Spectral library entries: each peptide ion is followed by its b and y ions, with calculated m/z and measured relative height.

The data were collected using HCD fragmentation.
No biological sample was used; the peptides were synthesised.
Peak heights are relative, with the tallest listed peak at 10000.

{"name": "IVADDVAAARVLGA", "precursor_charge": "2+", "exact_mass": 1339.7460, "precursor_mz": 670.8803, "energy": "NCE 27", "m_z": [147.0764, 213.1598, 260.1605, 284.1969, 359.2289, 399.2238, 491.7694, 514.2507, 515.3300, 541.3036, 564.8040, 586.3671, 597.8457, 613.3192, 614.3383, 626.3564, 657.4042, 684.3563, 728.4413, 755.3934, 826.4305, 827.5098, 942.5367, 982.5316, 1057.5636, 1081.6000, 1128.6007, 1194.6841, 1227.6692], "abundance": [600, 10000, 1000, 1801, 300, 1100, 1899, 2500, 1500, 2300, 200, 2700, 400, 1200, 300, 200, 4500, 500, 9399, 200, 100, 2200, 1899, 1300, 2800, 1400, 9302, 300, 600], "annotation": ["y2", "b2", "y3", "b3", "y4", "b4", "b10²⁺", "b5", "y5", "b11²⁺", "y12²⁺", "y6", "b12²⁺", "b6", "y13²⁺", "b13²⁺", "y7", "b7", "y8", "b8", "b9", "y9", "y10", "b10", "y11", "b11", "y12", "b12", "y13"]}

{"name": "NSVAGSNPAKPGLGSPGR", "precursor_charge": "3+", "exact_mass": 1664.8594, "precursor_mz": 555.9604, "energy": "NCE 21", "m_z": [202.0822, 301.1506, 370.7061, 372.1878, 473.2467, 518.7985, 575.8200, 619.3360, 630.2842, 647.8467, 683.3653, 732.8995, 740.4050, 776.4155, 798.3741], "abundance": [1100, 1899, 500, 700, 300, 1100, 500, 600, 100, 4500, 10000, 3000, 800, 200, 100], "annotation": ["b2", "b3", "y8²⁺", "b4", "y5", "y11²⁺", "y12²⁺", "y13²⁺", "b7", "y14²⁺", "y15²⁺", "y16²⁺", "y8", "y17²⁺", "b9"]}

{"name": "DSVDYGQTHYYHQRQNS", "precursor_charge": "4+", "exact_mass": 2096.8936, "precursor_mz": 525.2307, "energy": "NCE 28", "m_z": [106.0499, 203.0663, 302.1347, 385.1886, 417.1616, 504.2525, 506.8993, 548.2520, 561.2537, 599.5960, 616.7814, 626.9433, 632.6188, 661.6295, 667.3052, 731.3345, 759.8453, 769.3700, 841.3770, 898.8904, 1095.4966], "abundance": [1100, 2300, 200, 200, 200, 500, 2200, 400, 4099, 10000, 700, 700, 3301, 200, 1300, 700, 4500, 200, 1801, 1600, 200], "annotation": ["y1", "b2", "b3", "y6²⁺", "b4", "y4", "y12³⁺", "y8²⁺", "y13³⁺", "y14³⁺", "y9²⁺", "b15³⁺", "y15³⁺", "y16³⁺", "y10²⁺", "y11²⁺", "y12²⁺", "y6", "y13²⁺", "y14²⁺", "y8"]}

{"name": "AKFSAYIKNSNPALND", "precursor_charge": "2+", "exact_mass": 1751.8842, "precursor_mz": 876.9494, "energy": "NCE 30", "m_z": [200.1394, 248.0877, 347.2078, 434.2398, 505.2769, 529.2617, 643.3046, 668.3402, 730.3366, 753.4092, 781.4243, 841.4308, 972.4745, 1085.5586, 1110.5942, 1248.6219, 1319.6591, 1406.6910, 1553.7594], "abundance": [10000, 3799, 5400, 2700, 2500, 1500, 8301, 5098, 2700, 3899, 5000, 2800, 6401, 2400, 5000, 4199, 2400, 2800, 2100], "annotation": ["b2", "y2", "b3", "b4", "b5", "y5", "y6", "b6", "y7", "b14²⁺", "b7", "y15²⁺", "y9", "y10", "b10", "y11", "y12", "y13", "y14"]}

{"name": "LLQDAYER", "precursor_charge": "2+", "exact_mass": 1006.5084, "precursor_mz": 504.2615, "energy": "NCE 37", "m_z": [175.1190, 227.1754, 269.6346, 304.1616, 467.2249, 538.2620, 653.2889, 781.3475, 894.4316], "abundance": [3701, 1400, 200, 1700, 2100, 8398, 6699, 10000, 2300], "annotation": ["y1", "b2", "y4²⁺", "y2", "y3", "y4", "y5", "y6", "y7"]}

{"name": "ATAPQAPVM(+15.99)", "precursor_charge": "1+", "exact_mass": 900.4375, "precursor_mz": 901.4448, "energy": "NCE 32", "m_z": [166.0532, 265.1216, 341.1819, 362.1744, 433.2115, 469.2405, 540.2776, 658.3229, 729.3600], "abundance": [2000, 900, 100, 10000, 3501, 600, 1100, 2400, 400], "annotation": ["y1", "y2", "b4", "y3", "y4", "b5", "b6", "y6", "y7"]}

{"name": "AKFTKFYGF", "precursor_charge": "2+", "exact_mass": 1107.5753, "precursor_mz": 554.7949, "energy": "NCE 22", "m_z": [166.0863, 200.1394, 223.1077, 347.2078, 386.1711, 443.7447, 448.2554, 472.2554, 519.2764, 533.2394, 576.3504, 661.3344, 723.4188, 762.3821, 886.4822, 909.4505, 943.5036], "abundance": [700, 4500, 900, 900, 400, 500, 300, 600, 1600, 300, 500, 700, 400, 2300, 900, 10000, 600], "annotation": ["y1", "b2", "y2", "b3", "y3", "b7²⁺", "b4", "b8²⁺", "y8²⁺", "y4", "b5", "y5", "b6", "y6", "b7", "y7", "b8"]}

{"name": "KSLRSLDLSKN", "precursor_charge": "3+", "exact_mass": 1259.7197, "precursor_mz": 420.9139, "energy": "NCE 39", "m_z": [133.0608, 216.1343, 261.1557, 329.2183, 348.1878, 400.7349, 461.2718, 566.8196, 800.4625, 913.5466, 1000.5786], "abundance": [10000, 7503, 2500, 1250, 1250, 1667, 417, 417, 4583, 834, 1250], "annotation": ["y1", "b2", "y2", "b3", "y3", "b7²⁺", "y4", "y10²⁺", "b7", "b8", "b9"]}

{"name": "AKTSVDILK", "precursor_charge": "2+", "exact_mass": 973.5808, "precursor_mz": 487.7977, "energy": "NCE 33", "m_z": [147.1128, 200.1394, 260.1969, 301.1870, 373.2809, 452.2791, 488.3079, 587.3763, 602.3144, 674.4083, 715.3985, 775.4560, 828.4825, 903.5510], "abundance": [3000, 3701, 2500, 600, 1500, 1300, 2000, 700, 600, 3000, 500, 10000, 200, 200], "annotation": ["y1", "b2", "y2", "b3", "y3", "y8²⁺", "y4", "y5", "b6", "y6", "b7", "y7", "b8", "y8"]}

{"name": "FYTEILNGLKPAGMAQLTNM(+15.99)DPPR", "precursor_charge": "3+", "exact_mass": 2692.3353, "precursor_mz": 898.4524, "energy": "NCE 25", "m_z": [369.2245, 846.3774, 959.4615, 1020.5219], "abundance": [10000, 6001, 2000, 3999], "annotation": ["y3", "y7", "y8", "y19²⁺"]}

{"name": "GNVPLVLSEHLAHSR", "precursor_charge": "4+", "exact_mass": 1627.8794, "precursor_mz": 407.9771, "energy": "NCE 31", "m_z": [172.0717, 175.1190, 262.1510, 271.1401, 292.1692, 360.6986, 368.1928, 399.2099, 425.2199, 453.5895, 468.7359, 470.2470, 481.2769, 525.2780, 574.8122, 580.3271, 583.3311, 631.3542, 679.8806, 720.3900, 849.4326, 936.4646, 1049.5487], "abundance": [9302, 1700, 1400, 1500, 300, 4399, 200, 2700, 1200, 2600, 6802, 7002, 600, 10000, 7700, 300, 5200, 3999, 200, 2400, 1000, 2900, 1000], "annotation": ["b2", "y1", "y2", "b3", "y5²⁺", "y6²⁺", "b4", "y3", "y7²⁺", "y12³⁺", "y8²⁺", "y4", "b5", "y9²⁺", "y10²⁺", "b11²⁺", "y5", "y11²⁺", "y12²⁺", "y6", "y7", "y8", "y9"]}